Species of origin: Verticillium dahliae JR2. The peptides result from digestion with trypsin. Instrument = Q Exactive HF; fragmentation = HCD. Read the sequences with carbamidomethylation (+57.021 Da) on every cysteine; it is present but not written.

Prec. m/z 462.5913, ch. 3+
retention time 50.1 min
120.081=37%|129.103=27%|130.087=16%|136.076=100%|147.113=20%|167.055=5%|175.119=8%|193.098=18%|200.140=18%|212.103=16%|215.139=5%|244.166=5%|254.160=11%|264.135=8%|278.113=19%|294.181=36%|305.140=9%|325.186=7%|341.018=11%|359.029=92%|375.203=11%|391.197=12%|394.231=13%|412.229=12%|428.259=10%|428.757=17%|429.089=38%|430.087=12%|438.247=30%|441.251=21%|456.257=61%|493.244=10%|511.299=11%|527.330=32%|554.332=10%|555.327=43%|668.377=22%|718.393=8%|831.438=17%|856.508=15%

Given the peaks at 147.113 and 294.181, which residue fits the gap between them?
Between the peaks lies a gap of 147.068, matching phenylalanine (F), for which the residue mass is 147.068.

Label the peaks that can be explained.
| m/z | ion |
|---|---|
| 147.113 | y1 |
| 294.181 | y2 |
| 441.251 | y3 |
| 554.332 | y4 |
| 668.377 | y5 |
| 831.438 | y6 |
| 254.160 | b2 |
| 456.257 | b4 |
| 555.327 | b5 |
| 718.393 | b6 |
| 129.103 | y1-H2O |
| 130.087 | y1-NH3 |
| 438.247 | b4-H2O |
| 428.259 | a4 |
| 527.330 | a5 |
| 278.113 | int YN |
| 375.203 | int NLF |
| 391.197 | int YNL |
| 120.081 | immonium F |
| 136.076 | immonium Y |

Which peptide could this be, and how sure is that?
RPTTVYNLFFK (prob. 99%)